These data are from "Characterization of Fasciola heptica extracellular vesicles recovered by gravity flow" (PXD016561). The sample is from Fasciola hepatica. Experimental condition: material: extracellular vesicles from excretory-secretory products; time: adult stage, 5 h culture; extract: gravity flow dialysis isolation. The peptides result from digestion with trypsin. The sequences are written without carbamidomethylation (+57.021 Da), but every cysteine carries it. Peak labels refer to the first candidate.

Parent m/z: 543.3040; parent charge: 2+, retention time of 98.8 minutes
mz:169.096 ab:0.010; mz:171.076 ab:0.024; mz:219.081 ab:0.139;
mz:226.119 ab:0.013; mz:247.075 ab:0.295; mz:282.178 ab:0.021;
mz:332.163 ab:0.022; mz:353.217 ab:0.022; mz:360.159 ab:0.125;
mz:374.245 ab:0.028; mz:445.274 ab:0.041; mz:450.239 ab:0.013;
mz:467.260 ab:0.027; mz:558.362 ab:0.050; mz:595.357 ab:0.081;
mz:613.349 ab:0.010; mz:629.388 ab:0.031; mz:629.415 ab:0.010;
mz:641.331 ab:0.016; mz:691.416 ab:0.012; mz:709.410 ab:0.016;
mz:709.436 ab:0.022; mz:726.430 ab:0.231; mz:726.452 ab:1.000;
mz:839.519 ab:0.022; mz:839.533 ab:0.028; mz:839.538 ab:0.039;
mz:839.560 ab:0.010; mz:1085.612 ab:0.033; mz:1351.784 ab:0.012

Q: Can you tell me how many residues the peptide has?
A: Peptide length = 10 residues.

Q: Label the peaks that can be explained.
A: y7 (726.452), b2 (247.075), a2 (219.081), b3 (360.159), internal PAIANK (595.357), y5 (558.362), y4 (445.274), y8 (839.533), y3 (374.245), internal PAIAN (467.260), internal PAIA (353.217), a3 (332.163), b6 (641.331), internal PA (169.096)

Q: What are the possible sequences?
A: {"DMIPAIANKI": 0.99}

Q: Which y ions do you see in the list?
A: y3, y4, y5, y7 and y8.

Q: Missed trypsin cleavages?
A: Number missed: 1, directly after K9.